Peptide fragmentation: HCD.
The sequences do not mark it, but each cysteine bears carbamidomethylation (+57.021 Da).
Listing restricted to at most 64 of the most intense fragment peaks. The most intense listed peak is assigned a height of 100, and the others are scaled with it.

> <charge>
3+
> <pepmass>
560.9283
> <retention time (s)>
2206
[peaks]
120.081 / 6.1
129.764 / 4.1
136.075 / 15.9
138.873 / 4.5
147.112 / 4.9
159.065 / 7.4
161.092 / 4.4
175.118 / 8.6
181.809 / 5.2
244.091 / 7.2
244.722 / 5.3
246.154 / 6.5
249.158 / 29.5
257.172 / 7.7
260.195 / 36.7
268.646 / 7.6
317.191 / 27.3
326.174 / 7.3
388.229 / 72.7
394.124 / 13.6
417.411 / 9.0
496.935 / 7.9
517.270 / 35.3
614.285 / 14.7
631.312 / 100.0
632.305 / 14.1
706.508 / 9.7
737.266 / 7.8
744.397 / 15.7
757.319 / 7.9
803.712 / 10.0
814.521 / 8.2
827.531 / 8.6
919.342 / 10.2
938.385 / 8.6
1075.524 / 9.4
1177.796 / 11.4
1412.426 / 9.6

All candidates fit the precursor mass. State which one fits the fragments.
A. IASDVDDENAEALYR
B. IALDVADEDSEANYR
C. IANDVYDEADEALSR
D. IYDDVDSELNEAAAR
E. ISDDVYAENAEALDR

Pick D, IYDDVDSELNEAAAR.

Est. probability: 99%
Matched peaks: 136.075 = Imm-Y, 175.118 = y1, 244.091 = NE internal, 246.154 = y2, 249.158 = a2, 317.191 = y3, 388.229 = y4, 394.124 = YDD internal, 517.270 = y5, 614.285 = y6-NH3, 631.312 = y6, 744.397 = y7